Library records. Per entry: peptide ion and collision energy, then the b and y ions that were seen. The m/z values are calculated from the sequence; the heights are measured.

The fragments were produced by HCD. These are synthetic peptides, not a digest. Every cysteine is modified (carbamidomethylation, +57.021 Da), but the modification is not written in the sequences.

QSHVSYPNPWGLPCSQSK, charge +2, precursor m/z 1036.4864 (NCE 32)
(234.145,6) [y2]
(353.157,27) [b3]
(449.235,10) [y4]
(452.225,10) [b4]
(539.257,6) [b5]
(609.266,5) [y5]
(702.321,13) [b6]
(706.319,100) [y6]
(819.403,9) [y7]
(876.424,21) [y8]
(928.941,6) [y16^2]
(1062.504,5) [y9]
(1159.556,35) [y10]
(1366.654,7) [b12]
(1370.652,37) [y12]
(1533.715,5) [y13]
(1620.748,7) [y14]

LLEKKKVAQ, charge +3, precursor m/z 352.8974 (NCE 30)
(147.076,65) [y1]
(218.114,19) [y2]
(227.175,12) [b2]
(317.182,4) [y3]
(351.237,34) [y6^2]
(415.758,29) [y7^2]
(445.277,19) [y4]
(472.300,100) [y8^2]
(573.372,35) [y5]
(701.467,29) [y6]
(830.509,10) [y7]

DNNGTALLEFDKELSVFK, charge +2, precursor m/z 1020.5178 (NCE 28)
(147.113,25) [y1]
(230.077,19) [b2]
(294.181,100) [y2]
(344.120,6) [b3]
(393.250,19) [y3]
(401.142,19) [b4]
(480.282,44) [y4]
(502.189,25) [b5]
(573.226,19) [b6]
(593.366,25) [y5]
(686.310,25) [b7]
(722.408,12) [y6]
(734.408,6) [y12^2]
(769.927,19) [y13^2]
(799.394,12) [b8]
(820.451,19) [y14^2]
(848.961,25) [y15^2]
(850.503,31) [y7]
(905.983,38) [y16^2]
(928.437,12) [b9]
(963.004,56) [y17^2]
(965.530,25) [y8]
(1112.599,44) [y9]
(1241.641,50) [y10]
(1354.725,38) [y11]
(1467.809,6) [y12]

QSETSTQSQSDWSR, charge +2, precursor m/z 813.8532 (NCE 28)
(175.119,9) [y1]
(216.098,24) [b2]
(262.151,22) [y2]
(345.140,18) [b3]
(446.188,13) [b4]
(448.230,29) [y3]
(533.220,4) [b5]
(547.747,4) [y9^2]
(563.257,16) [y4]
(591.263,2) [y10^2]
(634.268,5) [b6]
(641.787,5) [y11^2]
(650.289,45) [y5]
(706.308,4) [y12^2]
(749.824,2) [y13^2]
(762.326,5) [b7]
(778.348,33) [y6]
(849.358,4) [b8]
(865.380,100) [y7]
(977.417,5) [b9]
(993.438,47) [y8]
(1094.486,45) [y9]
(1181.518,45) [y10]
(1282.566,31) [y11]
(1411.608,15) [y12]
(1498.641,4) [y13]

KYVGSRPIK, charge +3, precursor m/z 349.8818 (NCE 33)
(147.113,11) [y1]
(260.197,2) [y2]
(292.166,1) [b2]
(329.206,3) [y6^2]
(357.250,5) [y3]
(378.740,6) [y7^2]
(394.724,2) [b7^2]
(460.272,1) [y8^2]
(513.351,2) [y4]
(600.383,7) [y5]
(657.404,100) [y6]
(756.473,25) [y7]

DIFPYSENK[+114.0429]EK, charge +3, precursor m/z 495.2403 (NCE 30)
(147.113,14) [y1]
(229.118,39) [b2]
(276.155,6) [y2]
(376.187,3) [b3]
(506.241,5) [y7^2]
(518.293,10) [y3]
(554.767,100) [y8^2]
(628.301,60) [y9^2]
(632.336,19) [y4]
(761.379,16) [y5]
(848.411,63) [y6]
(1011.474,42) [y7]
(1108.527,6) [y8]

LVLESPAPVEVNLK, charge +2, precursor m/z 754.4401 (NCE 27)
(147.113,3) [y1]
(213.160,100) [b2]
(260.197,2) [y2]
(326.244,35) [b3]
(374.240,10) [y3]
(399.740,10) [y7^2]
(435.258,3) [y8^2]
(455.286,23) [b4]
(473.308,8) [y4]
(483.785,21) [y9^2]
(527.301,32) [y10^2]
(542.318,17) [b5]
(602.351,6) [y5]
(639.371,10) [b6]
(648.364,8) [y12^2]
(697.898,1) [y13^2]
(710.408,3) [b7]
(798.472,33) [y7]
(869.509,8) [y8]
(966.562,98) [y9]
(1035.572,2) [b10]
(1053.594,52) [y10]
(1182.636,25) [y11]
(1295.721,19) [y12]

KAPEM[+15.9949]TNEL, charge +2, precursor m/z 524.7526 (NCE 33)
(132.102,100) [y1]
(200.139,49) [b2]
(261.145,7) [y2]
(287.139,10) [b5^2]
(297.192,2) [b3]
(337.663,2) [b6^2]
(375.187,2) [y3]
(394.684,5) [b7^2]
(426.235,17) [b4]
(459.205,29) [b8^2]
(573.270,24) [b5]
(674.318,15) [b6]
(788.361,44) [b7]
(849.366,10) [y7]
(917.403,54) [b8]